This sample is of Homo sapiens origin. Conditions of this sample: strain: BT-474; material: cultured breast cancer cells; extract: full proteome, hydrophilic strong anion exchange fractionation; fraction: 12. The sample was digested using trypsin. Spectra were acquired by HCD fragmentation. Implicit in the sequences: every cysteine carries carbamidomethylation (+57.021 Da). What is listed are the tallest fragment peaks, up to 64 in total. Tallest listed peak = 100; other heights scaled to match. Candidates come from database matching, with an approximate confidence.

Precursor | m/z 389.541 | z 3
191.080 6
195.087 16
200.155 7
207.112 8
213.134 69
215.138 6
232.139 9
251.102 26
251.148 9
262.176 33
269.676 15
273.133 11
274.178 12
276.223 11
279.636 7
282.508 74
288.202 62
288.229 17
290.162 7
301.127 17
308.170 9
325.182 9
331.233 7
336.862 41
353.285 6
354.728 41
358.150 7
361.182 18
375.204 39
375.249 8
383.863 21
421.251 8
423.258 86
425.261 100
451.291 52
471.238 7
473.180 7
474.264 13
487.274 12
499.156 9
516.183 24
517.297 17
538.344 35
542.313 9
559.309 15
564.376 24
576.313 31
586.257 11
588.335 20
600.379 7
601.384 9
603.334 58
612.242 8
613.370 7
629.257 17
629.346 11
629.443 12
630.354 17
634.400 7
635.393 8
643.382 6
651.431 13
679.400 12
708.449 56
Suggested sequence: [Carbamyl]-DYHGLIHIR
Chance of being right: 0.99
PTMs: carbamylation on the N-terminus; Molecular formula: C52H79N17O14; Calculated mass: 1165.5992 Da; Share of listed intensity explained: 53%; Backbone bonds with an ion: 7 of 8; Taxon: Homo sapiens; Residues whose order the peaks leave open: I8-R9
Peak identities:
ion	m/z
HG internal	195.087
y3^2+	213.134
IH internal	251.148
y4^2+	269.676
YH-CO internal	273.133
y7^3+	282.508
y2	288.202
YH internal	301.127
HGL internal	308.170
y8^3+	336.862
y6^2+	354.728
YHG internal	358.150
precursor-NH3^3+	383.863
y7^2+	423.258
y3	425.261
b4	516.183
y4	538.344
y5-NH3	634.400
y5	651.431
y6	708.449